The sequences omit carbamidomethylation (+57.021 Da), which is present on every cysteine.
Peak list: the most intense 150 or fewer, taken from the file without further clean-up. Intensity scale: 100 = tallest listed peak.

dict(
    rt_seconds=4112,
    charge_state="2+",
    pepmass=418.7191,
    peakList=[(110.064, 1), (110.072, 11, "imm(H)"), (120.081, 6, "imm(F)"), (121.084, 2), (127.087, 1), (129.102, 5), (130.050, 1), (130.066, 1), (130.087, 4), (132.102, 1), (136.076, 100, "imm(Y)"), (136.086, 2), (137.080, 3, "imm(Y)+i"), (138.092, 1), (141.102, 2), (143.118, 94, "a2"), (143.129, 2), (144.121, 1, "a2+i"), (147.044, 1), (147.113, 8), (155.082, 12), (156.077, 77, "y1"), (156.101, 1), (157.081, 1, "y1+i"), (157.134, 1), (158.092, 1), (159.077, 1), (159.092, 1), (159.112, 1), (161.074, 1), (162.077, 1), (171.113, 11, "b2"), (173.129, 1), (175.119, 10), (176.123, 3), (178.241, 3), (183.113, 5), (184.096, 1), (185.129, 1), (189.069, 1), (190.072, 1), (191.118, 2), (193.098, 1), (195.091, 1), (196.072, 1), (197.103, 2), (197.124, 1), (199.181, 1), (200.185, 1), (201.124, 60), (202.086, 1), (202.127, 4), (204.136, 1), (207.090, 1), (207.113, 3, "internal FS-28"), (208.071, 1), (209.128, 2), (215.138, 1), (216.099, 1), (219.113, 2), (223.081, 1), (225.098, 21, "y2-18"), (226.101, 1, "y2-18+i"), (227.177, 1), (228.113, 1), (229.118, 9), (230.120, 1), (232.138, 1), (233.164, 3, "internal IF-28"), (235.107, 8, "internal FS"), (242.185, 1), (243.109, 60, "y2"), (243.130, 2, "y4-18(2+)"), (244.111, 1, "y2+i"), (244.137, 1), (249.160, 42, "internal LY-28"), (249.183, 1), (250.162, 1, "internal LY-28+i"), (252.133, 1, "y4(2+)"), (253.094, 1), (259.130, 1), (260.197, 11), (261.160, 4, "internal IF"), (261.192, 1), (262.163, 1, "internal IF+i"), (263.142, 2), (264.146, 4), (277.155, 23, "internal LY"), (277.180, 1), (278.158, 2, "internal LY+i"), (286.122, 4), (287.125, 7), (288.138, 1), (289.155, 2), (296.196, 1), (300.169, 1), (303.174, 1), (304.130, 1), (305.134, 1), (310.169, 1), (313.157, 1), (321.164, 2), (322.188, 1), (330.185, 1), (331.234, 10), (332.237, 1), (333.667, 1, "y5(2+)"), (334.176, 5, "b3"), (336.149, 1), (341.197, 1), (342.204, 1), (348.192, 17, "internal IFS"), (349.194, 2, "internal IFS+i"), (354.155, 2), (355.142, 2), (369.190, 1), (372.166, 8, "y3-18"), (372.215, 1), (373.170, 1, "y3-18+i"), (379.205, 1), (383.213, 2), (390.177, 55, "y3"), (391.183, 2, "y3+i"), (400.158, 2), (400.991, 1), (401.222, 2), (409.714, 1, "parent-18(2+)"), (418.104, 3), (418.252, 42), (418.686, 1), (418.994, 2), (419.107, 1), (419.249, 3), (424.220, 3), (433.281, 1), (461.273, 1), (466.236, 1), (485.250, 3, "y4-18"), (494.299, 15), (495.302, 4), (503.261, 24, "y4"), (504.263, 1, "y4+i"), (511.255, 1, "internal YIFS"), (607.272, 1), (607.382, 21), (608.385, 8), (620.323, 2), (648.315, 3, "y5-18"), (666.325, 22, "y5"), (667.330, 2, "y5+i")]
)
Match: GLYIFSH
Est. probability: 95%
Modifications: none | Chemical formula: C41H57N9O10 | Share of listed intensity explained: 64% | Bond coverage: 5 of 6 | Cleavage: one end was not made by the enzyme

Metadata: Material from Moorella thermoacetica ATCC 39073 was analysed. Sample conditions: strain: ATCC 39073. Enzyme: trypsin. Instrument = Orbitrap Fusion Lumos; fragmentation = HCD.